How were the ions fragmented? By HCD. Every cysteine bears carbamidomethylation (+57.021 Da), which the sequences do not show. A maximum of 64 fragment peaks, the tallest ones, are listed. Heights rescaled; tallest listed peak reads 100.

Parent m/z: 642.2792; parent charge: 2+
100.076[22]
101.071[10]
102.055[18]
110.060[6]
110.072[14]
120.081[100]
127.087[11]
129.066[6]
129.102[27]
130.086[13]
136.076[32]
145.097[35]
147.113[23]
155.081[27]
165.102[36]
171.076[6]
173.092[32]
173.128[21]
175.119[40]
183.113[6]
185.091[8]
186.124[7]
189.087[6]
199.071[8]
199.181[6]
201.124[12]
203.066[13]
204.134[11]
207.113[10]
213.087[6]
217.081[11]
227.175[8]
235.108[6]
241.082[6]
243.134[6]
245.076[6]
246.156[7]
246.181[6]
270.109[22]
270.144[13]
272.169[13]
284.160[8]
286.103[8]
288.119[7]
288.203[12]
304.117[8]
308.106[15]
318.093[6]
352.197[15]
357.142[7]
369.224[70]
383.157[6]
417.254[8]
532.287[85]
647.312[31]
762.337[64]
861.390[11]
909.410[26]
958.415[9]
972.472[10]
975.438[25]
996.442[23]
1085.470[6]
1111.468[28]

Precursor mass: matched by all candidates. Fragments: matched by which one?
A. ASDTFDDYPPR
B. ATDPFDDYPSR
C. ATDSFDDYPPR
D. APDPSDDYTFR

ATDSFDDYPPR, option C.

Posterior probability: 0.99
Matched peaks:
175.12: y1
272.17: y2
369.22: y3
532.29: y4
647.31: y5
762.34: y6
909.41: y7
996.44: y8
1111.47: y9
173.09: b2
288.12: b3
352.20: y3-17
155.08: b2-18
270.11: b3-18
357.14: b4-18
145.10: a2
189.09: internal TD-28
199.07: internal TD-18
203.07: internal DS
207.11: internal SF-28
217.08: internal TD
235.11: internal SF
120.08: immonium F
136.08: immonium Y